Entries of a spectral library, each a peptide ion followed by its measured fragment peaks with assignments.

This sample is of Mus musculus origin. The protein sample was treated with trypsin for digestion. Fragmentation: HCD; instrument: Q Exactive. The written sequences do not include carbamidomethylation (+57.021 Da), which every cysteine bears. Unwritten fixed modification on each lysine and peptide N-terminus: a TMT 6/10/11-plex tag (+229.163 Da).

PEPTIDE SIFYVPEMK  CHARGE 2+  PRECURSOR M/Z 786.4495
#1 110.072|46
#2 120.081|19 (Imm-F)
#3 136.076|9 (Imm-Y)
#4 173.150|8
#5 176.160|8
#6 183.149|7
#7 186.153|6
#8 188.160|7
#9 230.170|100 (whole tag)
#10 248.181|34
#11 289.207|9 (a1+)
#12 317.202|37 (b1+)
#13 361.210|8
#14 376.276|42 (y1+)
#15 402.291|17 (a2+)
#16 430.286|30 (b2+)
#17 447.313|9
#18 507.316|21 (y2+)
#19 549.360|9 (a3+)
#20 575.371|6
#21 577.354|44 (b3+)
#22 603.403|8
#23 603.668|21
#24 604.002|11
#25 623.371|12
#26 647.429|6
#27 650.897|13
#28 674.374|7
#29 686.416|7
#30 712.423|15 (a4+)
#31 715.455|18
#32 733.411|81 (y4+)
#33 740.418|53 (b4+)
#34 745.411|11
#35 778.956|11
#36 832.480|12 (y5+)
#37 839.486|27 (b5+)
#38 857.565|7
#39 933.536|7
#40 995.544|7 (y6+)
Posterior probability: 99%

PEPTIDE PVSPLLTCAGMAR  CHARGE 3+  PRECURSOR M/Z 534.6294
#1 104.053|7 (Imm-M)
#2 110.072|7
#3 114.066|5
#4 119.082|13
#5 133.043|12 (Imm-C(cam))
#6 136.076|7
#7 158.092|11 (y1-NH3+)
#8 175.119|31 (y1+)
#9 183.149|6
#10 204.080|6 (CA-CO internal)
#11 229.130|14 (y2-NH3+)
#12 230.170|43 (whole tag)
#13 232.075|6 (CA internal)
#14 246.156|6 (y2+)
#15 248.160|5
#16 248.181|8
#17 260.106|7 (AGM internal)
#18 289.096|15 (CAG internal)
#19 296.686|7
#20 305.692|7
#21 376.276|8
#22 377.196|6 (y3+)
#23 398.296|14 (a2+)
#24 426.291|35 (b2+)
#25 434.218|38 (y4+)
#26 485.328|9 (a3+)
#27 495.313|67 (b3-H2O+)
#28 505.255|43 (y5+)
#29 513.323|100 (b3+)
#30 548.376|11
#31 592.365|6 (b4-H2O+)
#32 665.286|37 (y6+)
#33 695.465|37 (a5+)
#34 722.306|5
#35 723.460|85 (b5+)
#36 766.333|44 (y7+)
#37 836.544|9 (b6+)
#38 861.406|7 (y8-H2O+)
#39 879.417|15 (y8+)
#40 912.595|5
Posterior probability: 99%

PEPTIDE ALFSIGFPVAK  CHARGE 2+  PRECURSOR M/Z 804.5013
#1 101.071|6
#2 110.072|22
#3 120.081|43 (Imm-F)
#4 136.076|17
#5 169.134|6
#6 173.150|8
#7 175.119|12
#8 188.160|6
#9 230.170|100 (whole tag)
#10 248.181|31
#11 273.212|16 (a1+)
#12 301.207|33 (b1+)
#13 343.255|5
#14 376.276|52 (y1+)
#15 377.238|8
#16 386.296|9 (a2+)
#17 414.291|27 (b2+)
#18 433.297|9
#19 447.313|27 (y2+)
#20 460.234|22
#21 520.329|7
#22 559.329|10
#23 561.359|19 (b3+)
#24 589.391|6
#25 630.382|6 (b4-H2O+)
#26 643.434|48 (y4+)
#27 648.392|29 (b4+)
#28 649.351|10
#29 733.481|8 (a5+)
#30 761.476|8 (b5+)
#31 762.437|6
#32 775.460|7
#33 790.504|6 (y5+)
#34 818.498|23 (b6+)
#35 847.524|18 (y6+)
#36 918.525|10
#37 937.570|8 (a7+)
#38 965.567|18 (b7+)
#39 1047.641|8 (y8+)
#40 1450.861|6
Posterior probability: 99%